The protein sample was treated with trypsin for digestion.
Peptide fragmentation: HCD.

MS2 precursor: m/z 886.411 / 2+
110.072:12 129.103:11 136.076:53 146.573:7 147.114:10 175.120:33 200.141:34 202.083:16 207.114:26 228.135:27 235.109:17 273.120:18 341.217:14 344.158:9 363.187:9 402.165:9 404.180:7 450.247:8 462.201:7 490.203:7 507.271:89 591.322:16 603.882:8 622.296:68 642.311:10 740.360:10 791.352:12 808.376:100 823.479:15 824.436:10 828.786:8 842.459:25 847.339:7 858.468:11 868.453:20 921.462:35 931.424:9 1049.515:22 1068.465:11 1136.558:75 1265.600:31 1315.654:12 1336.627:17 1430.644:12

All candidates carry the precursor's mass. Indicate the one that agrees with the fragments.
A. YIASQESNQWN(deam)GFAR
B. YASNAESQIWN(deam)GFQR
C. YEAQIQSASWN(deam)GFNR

B, peptide YASNAESQIWN(deam)GFQR. The number of matched b and y ions is 2 for A, 11 for B and 2 for C.

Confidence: firm, 99%
Ion assignments: 136.08 -> imm(Y), 175.12 -> y1, 202.08 -> int. SN, 207.11 -> a2, 235.11 -> b2, 273.12 -> int. ASN, 344.16 -> int. ASNA, 402.17 -> int. SNAE, 450.25 -> y3, 490.20 -> b5-NH3, 507.27 -> y4, 622.30 -> y5, 791.35 -> y6-NH3, 808.38 -> y6, 921.46 -> y7, 1049.52 -> y8, 1136.56 -> y9, 1265.60 -> y10, 1336.63 -> y11